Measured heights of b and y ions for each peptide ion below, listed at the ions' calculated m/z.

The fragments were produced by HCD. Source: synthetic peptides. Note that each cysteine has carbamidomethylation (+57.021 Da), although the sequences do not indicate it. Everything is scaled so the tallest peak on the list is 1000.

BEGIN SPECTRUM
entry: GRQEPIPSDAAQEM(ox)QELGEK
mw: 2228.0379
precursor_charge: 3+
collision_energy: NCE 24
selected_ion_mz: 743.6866
mz|intensity|Annotation
333.177|333|y3
526.262|500|b10^2
561.781|167|b11^2
681.368|1000|b6
690.331|167|b13^2
774.846|833|y14^2
979.440|333|y8
1107.499|333|y9
END SPECTRUM

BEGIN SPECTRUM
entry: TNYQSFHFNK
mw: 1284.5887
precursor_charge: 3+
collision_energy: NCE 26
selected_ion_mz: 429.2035
mz|intensity|Annotation
147.113|220|y1
216.098|660|b2
261.156|240|y2
273.145|150|y4^2
346.679|90|y5^2
379.161|170|b3
390.195|440|y6^2
408.224|420|y3
454.225|200|y7^2
535.756|720|y8^2
545.283|400|y4
592.778|240|y9^2
692.352|200|y5
779.383|1000|y6
907.442|220|y7
END SPECTRUM

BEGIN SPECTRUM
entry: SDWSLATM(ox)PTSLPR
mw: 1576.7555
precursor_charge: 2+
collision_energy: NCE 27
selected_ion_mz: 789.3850
mz|intensity|Annotation
175.119|40|y1
203.066|40|b2
272.172|270|y2
385.256|80|y3
389.146|150|b3
459.739|10|y8^2
472.288|60|y4
476.178|200|b4
551.800|30|y10^2
573.336|20|y5
589.262|100|b5
660.299|100|b6
670.388|1000|y6
688.356|50|y12^2
761.346|50|b7
817.424|300|y7
908.382|60|b8
918.471|710|y8
989.508|880|y9
1102.593|220|y10
1189.625|250|y11
END SPECTRUM

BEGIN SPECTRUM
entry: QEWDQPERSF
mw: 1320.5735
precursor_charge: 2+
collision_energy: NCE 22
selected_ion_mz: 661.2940
mz|intensity|Annotation
166.086|50|y1
253.118|70|y2
258.108|190|b2
409.219|80|y3
439.704|10|y7^2
444.188|50|b3
532.743|90|y8^2
535.239|50|b8^2
538.262|30|y4
559.215|150|b4
578.755|70|b9^2
597.265|20|y9^2
635.315|1000|y5
687.273|120|b5
763.373|180|y6
878.400|180|y7
913.369|20|b7
1064.480|310|y8
1156.502|10|b9
1193.522|20|y9
END SPECTRUM

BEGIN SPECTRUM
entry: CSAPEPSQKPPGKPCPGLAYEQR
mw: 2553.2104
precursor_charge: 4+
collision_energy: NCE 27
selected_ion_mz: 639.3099
mz|intensity|Annotation
175.119|11|y1
248.070|209|b2
298.145|33|y4^2
303.178|66|y2
319.107|275|b3
432.220|11|y3
467.243|33|y8^2
523.933|110|y14^3
541.254|22|b15^3
545.202|88|b5
566.631|22|y15^3
595.283|33|y4
595.785|77|y10^2
630.306|33|b18^3
666.321|55|y5
670.679|539|y18^3
688.343|22|y12^2
713.693|33|y19^3
736.869|88|y13^2
746.044|1000|y20^3
769.723|549|y21^3
779.405|22|y6
785.396|626|y14^2
798.734|143|y22^3
836.426|11|y7
849.443|44|y15^2
857.346|44|b8
913.473|11|y16^2
933.479|66|y8
956.989|11|y17^2
1005.515|110|y18^2
1190.562|33|y10
END SPECTRUM

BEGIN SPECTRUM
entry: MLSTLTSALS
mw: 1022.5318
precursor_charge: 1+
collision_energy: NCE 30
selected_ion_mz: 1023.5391
mz|intensity|Annotation
245.132|1000|b2
332.164|364|b3
433.212|682|b4
546.296|348|b5
647.343|303|b6
805.412|303|b8
918.496|258|b9
END SPECTRUM

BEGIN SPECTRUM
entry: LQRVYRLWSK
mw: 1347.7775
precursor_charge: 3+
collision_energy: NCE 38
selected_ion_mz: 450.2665
mz|intensity|Annotation
147.113|530|y1
234.145|290|y2
242.150|160|b2
398.251|220|b3
408.746|1000|b6^2
420.224|70|y3
465.288|140|b7^2
497.319|80|b4
533.308|50|y4
558.327|260|b8^2
601.843|250|b9^2
618.354|250|y9^2
660.383|150|b5
852.473|60|y6
929.568|60|b7
END SPECTRUM

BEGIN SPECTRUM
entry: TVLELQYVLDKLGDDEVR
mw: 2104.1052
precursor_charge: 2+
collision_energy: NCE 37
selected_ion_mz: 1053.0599
mz|intensity|Annotation
175.119|250|y1
201.123|1000|b2
274.187|390|y2
314.207|440|b3
403.230|450|y3
443.250|450|b4
518.257|580|y4
556.334|110|b5
633.284|70|y5
684.393|50|b6
690.305|380|y6
711.367|30|y12^2
803.389|320|y7
831.938|30|y14^2
847.456|50|b7
931.484|990|y8
1046.511|390|y9
1159.595|590|y10
1258.664|460|y11
1421.727|470|y12
1549.786|180|y13
1662.870|140|y14
1791.912|40|y15
END SPECTRUM

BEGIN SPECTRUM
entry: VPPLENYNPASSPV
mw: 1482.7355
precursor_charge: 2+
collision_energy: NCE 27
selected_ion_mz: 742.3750
mz|intensity|Annotation
118.086|10|y1
197.128|30|b2
215.139|1000|y2
302.171|160|y3
389.203|20|y4
536.308|20|b5
557.293|100|y6
813.414|40|b7
927.457|220|b8
1095.547|80|b10
1182.579|40|b11
1269.611|110|b12
END SPECTRUM

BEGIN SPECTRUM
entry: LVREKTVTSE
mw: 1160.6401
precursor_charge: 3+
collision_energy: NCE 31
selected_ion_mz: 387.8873
mz|intensity|Annotation
148.060|1000|y1
213.160|100|b2
235.092|290|y2
364.227|140|b6^2
369.261|100|b3
413.761|90|b7^2
464.285|50|b8^2
498.303|90|b4
507.801|110|b9^2
524.785|70|y9^2
626.398|180|b5
727.446|90|b6
826.515|50|b7
END SPECTRUM

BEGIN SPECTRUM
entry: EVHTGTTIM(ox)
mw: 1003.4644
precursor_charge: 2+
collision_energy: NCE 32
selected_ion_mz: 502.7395
mz|intensity|Annotation
166.053|1000|y1
279.137|70|y2
366.177|90|b3
380.185|20|y3
467.225|60|b4
524.246|30|b5
625.294|50|b6
726.342|110|b7
776.361|20|y7
839.426|50|b8
END SPECTRUM

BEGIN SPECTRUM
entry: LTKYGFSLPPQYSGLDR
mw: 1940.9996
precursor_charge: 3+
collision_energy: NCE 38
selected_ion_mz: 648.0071
mz|intensity|Annotation
175.119|540|y1
215.139|60|b2
290.146|60|y2
343.234|30|b3
460.251|160|y4
468.233|390|y8^2
506.297|50|b4
516.759|520|y9^2
547.283|370|y5
563.319|20|b5
710.347|680|y6
797.419|100|b7
838.405|330|y7
910.503|50|b8
935.458|1000|y8
1032.511|270|y9
END SPECTRUM